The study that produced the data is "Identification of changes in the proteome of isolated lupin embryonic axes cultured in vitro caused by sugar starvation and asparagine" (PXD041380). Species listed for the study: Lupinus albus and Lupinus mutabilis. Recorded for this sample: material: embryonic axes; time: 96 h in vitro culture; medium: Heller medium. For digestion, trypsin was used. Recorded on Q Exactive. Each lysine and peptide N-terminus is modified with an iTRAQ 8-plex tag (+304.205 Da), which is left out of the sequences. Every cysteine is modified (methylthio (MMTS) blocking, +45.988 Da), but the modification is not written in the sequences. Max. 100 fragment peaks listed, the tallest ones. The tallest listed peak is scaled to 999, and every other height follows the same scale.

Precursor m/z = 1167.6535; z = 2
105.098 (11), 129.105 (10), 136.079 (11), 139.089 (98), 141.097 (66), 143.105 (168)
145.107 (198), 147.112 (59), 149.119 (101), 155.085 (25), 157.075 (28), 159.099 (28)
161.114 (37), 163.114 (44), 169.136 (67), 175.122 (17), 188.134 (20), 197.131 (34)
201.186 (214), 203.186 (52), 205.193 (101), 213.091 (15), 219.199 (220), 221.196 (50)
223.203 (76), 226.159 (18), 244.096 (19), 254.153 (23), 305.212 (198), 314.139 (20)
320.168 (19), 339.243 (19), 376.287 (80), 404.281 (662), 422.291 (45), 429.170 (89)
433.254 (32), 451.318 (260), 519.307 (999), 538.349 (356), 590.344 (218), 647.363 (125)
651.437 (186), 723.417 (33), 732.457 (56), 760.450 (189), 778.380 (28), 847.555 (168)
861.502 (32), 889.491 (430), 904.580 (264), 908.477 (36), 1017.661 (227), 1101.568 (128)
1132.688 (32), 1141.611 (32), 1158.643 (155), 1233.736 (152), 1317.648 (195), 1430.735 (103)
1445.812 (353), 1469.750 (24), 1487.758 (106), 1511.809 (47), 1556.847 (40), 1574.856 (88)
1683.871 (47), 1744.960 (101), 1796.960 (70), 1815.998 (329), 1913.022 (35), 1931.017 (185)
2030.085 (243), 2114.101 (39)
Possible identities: {"VN[+0.9840]AGIEPDTDLGPVISK": "99%"}
Formula: C89[13C]14H172N24[15N]2O34; Explained intensity: 73%; Backbone bonds with an ion: 14 of 16; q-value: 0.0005; Neutral mass: 2333.292 Da; Residues whose order the peaks leave open: P7-D8, P13-V14
Assigned peaks: {"519.31": "b2", "404.28": "b1", "889.49": "b6", "538.35": "y2", "1445.81": "y11", "1816.00": "y15", "904.58": "y6", "451.32": "y1", "1017.66": "y7", "590.34": "b3", "305.21": "cleaved tag", "1317.65": "b10", "760.45": "b5", "651.44": "y3", "1931.02": "y16", "847.56": "y5", "1158.64": "precursor-H2O^2", "1233.74": "y9", "1101.57": "b8", "647.36": "b4", "1487.76": "b12", "1430.74": "b11", "1744.96": "y14", "1574.86": "y12", "376.29": "a1", "1796.96": "b15", "732.46": "a5", "1683.87": "b14", "1556.85": "y12-H2O", "1913.02": "y16-H2O", "723.42": "y11^2", "1132.69": "y8", "861.50": "a6", "1469.75": "b12-H2O"}